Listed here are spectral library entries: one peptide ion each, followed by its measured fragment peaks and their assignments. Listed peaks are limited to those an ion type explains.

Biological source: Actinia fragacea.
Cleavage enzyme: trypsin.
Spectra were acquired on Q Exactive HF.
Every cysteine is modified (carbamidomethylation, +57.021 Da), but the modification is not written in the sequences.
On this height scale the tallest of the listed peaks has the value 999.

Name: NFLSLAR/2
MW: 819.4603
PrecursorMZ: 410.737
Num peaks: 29
112.087 28 R-NH3 immonium
120.081 590 F immonium
157.133 24 int LA-CO
158.092 48 y1-NH3
173.128 30 int LS-CO
175.118 275 y1
185.128 33 int LA
201.123 57 int LS
229.129 77 y2-NH3
233.164 88 int FL-CO
234.123 799 a2
245.092 52 b2-NH3
246.155 75 y2
261.159 25 int FL
262.118 142 b2
271.176 24 y5-H2O^2
272.160 22 int SLA
342.213 37 y3-NH3
357.191 29 b3-H2O
358.175 35 b3-NH3
359.239 106 y3
375.201 69 b3
428.260 21 y4-H2O
429.243 36 y4-NH3
446.271 906 y4
541.343 49 y5-H2O
542.330 27 y5-NH3
559.354 999 y5
706.425 65 y6
Posterior probability: 99%

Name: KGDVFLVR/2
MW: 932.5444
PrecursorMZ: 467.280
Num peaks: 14
120.081 147 F immonium
158.092 60 y1-NH3
169.097 59 b2-NH3
175.119 409 y1
257.160 65 y2-NH3
274.186 55 y2
284.123 73 b3-NH3
301.150 82 b3
387.270 63 y3
458.765 204 prec-NH3^2
534.338 256 y4
633.406 336 y5
748.433 267 y6
805.454 999 y7
Posterior probability: 99%

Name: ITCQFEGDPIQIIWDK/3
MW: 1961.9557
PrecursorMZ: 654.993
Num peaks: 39
101.071 326 Q immonium
102.055 258 E immonium
120.081 522 F immonium
129.102 226 y1-H2O
130.086 206 y1-NH3
133.043 224 C(cam) immonium
147.112 389 y1
159.091 212 W immonium
183.149 999 int PI-CO
187.144 149 a2
197.128 118 b2-H2O
211.143 350 int PI
215.139 133 b2
242.149 214 int IQ
262.139 301 y2
277.117 112 int FE
289.095 290 int CQ
339.201 309 int PIQ
355.232 174 int IQI
357.157 140 b3-H2O
390.142 151 int TCQ
392.719 188 y6-H2O^2
448.217 902 y3
449.166 133 int FEGD
452.286 170 int PIQI
503.226 225 b4
506.793 334 y8^2
537.210 120 int TCQF
561.301 635 y4
565.369 117 int PIQII
650.292 209 b5
674.386 437 y5
784.431 168 y6-H2O
785.417 536 y6-NH3
802.443 906 y6
915.524 121 y7
933.369 224 b8-H2O
951.385 621 b8
1012.576 256 y8
Posterior probability: 99%